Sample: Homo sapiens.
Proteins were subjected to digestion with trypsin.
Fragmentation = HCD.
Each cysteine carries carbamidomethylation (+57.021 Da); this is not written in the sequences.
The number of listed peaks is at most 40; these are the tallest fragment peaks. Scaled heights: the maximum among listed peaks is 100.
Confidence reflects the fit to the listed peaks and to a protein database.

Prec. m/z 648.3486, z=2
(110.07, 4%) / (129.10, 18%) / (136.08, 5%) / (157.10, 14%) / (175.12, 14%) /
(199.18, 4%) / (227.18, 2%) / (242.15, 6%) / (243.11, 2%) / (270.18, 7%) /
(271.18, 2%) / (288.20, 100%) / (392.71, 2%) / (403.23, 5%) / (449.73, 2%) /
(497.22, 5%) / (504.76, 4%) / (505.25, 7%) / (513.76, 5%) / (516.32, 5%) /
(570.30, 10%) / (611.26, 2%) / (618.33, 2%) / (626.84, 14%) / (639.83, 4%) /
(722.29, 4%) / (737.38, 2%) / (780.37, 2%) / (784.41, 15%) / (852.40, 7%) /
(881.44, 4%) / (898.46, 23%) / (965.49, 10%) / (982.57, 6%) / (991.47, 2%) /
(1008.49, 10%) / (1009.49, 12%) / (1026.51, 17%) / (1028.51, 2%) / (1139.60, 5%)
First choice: (+43.01)-ILQNHMLDLR [confident]
Mods: carbamylation on the N-terminus | Elemental formula: C55H94N18O16S | Calculated monoisotopic mass: 1294.6816 Da | Bonds covered: 8 of 9 | Protein match: Glucokinase regulatory protein (GCKR, Q14397) | Protein positions: 500-509 | Organism: Homo sapiens | Neutral mass: 1294.683 Da | Residues whose order the peaks leave open: H5-M6
Identified fragments:
| m/z | ion |
|---|---|
| 110.07 | Imm-H |
| 129.10 | a1+ |
| 157.10 | b1+ |
| 175.12 | y1+ |
| 242.15 | internal LQ |
| 243.11 | internal QN |
| 270.18 | b2+ |
| 271.18 | y2-NH3+ |
| 288.20 | y2+ |
| 392.71 | y6++ |
| 403.23 | y3+ |
| 449.73 | y7++ |
| 497.22 | internal HMLD |
| 504.76 | b8++ |
| 505.25 | y8-NH3++ |
| 513.76 | y8++ |
| 516.32 | y4+ |
| 570.30 | y9++ |
| 639.83 | precursor-NH3++ |
| 780.37 | b6+ |
| 784.41 | y6+ |
| 881.44 | y7-NH3+ |
| 898.46 | y7+ |
| 991.47 | b8-NH3+ |
| 1008.49 | b8+ |
| 1009.49 | y8-NH3+ |
| 1026.51 | y8+ |
| 1139.60 | y9+ |